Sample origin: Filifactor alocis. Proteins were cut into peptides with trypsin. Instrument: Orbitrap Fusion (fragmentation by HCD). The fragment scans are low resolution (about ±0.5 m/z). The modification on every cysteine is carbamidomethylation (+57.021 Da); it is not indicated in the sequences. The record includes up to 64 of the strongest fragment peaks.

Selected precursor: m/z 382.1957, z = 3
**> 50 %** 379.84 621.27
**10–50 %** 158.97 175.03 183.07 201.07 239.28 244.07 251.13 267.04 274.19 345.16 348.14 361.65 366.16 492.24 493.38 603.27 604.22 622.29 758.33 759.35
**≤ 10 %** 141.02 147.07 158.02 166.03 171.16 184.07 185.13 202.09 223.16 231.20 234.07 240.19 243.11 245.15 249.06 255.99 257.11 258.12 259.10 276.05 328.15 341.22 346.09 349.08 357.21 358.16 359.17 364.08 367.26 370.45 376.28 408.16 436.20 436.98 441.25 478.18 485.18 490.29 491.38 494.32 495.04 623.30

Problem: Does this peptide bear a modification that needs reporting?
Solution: None to report.

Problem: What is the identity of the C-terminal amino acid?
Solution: It is arginine (R).

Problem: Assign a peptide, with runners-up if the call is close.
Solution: GTDIHEFAVR
Confidence: 0.99

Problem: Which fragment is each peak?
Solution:
ion	m/z
b2-H2O	141.02
y1-NH3	158.02
b2	158.97
y1	175.03
y2	274.19
y3-NH3	328.15
y3	345.16
precursor-H2O+++	376.28
y6++	379.84
y7++ or b8++	436.20
y4	492.24
y5-H2O	603.27
y5	621.27
y5 iso1	622.29
y6	758.33
y6 iso1	759.35

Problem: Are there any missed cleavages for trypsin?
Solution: No missed sites.

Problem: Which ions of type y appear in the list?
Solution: y1, y2, y3, y4, y5 and y6.

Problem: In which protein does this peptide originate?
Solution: Modulator of DNA gyrase family protein (HMPREF0389_01309, D6GT71), residues 42 to 51.